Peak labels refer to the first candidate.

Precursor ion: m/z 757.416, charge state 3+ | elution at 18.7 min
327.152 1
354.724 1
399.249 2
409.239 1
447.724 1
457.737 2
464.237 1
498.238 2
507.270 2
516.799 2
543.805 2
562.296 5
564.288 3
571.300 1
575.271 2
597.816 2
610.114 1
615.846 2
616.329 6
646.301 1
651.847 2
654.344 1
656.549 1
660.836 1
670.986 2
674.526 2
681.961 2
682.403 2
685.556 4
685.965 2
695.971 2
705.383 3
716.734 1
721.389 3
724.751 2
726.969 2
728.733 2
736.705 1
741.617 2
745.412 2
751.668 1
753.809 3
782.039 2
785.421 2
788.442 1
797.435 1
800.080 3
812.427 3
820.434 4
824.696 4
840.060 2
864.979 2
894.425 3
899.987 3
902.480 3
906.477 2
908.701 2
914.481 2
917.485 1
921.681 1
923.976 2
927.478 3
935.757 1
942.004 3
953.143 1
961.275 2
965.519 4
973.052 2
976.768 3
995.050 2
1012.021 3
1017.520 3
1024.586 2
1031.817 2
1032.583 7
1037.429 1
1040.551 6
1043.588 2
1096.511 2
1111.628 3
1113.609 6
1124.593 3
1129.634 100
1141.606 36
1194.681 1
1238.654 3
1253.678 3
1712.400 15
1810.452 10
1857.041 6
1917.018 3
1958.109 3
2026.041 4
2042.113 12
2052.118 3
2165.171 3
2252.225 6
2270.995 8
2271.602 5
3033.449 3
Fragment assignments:
y7 721.389
y10 +PTI 1032.583
y10^2 516.799
y11 +P 1129.634
y12^2 +T 615.846
b11 927.478
b11^2 464.237
b12 +L 1040.551
b13 +T 1141.606
b13^2 571.300
b14 +P 1238.654
b22 2052.118
b23 +L 2165.171
y8-NH3^2 409.239
y11-H2O 1111.628
y21-NH3 2026.041
b9-H2O 705.383
b13-NH3 1124.593
b13-H2O^2 562.296
b22-H2O^2 1017.520
a13 1113.609
Candidate sequences:
1. AGVGGAGRPFGLTPPTILKSSSLS: 90%
Modifications: none; Molecular formula: C101H168N28O31; Calculated monoisotopic mass: 2269.2430 Da; Share of listed intensity explained: 48%; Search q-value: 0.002; Measured neutral mass: 2269.226 Da; Order taken from the database: A1-G11, P15-I17, L18-S22

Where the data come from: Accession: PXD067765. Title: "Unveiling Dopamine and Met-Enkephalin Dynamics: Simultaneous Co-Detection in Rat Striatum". Sample: Rattus norvegicus. Recorded for this sample: material: striatal slice releasate; extract: C18 microbead capture. The peptides were not produced by a protease digestion step. Measured on timsTOF Pro 2.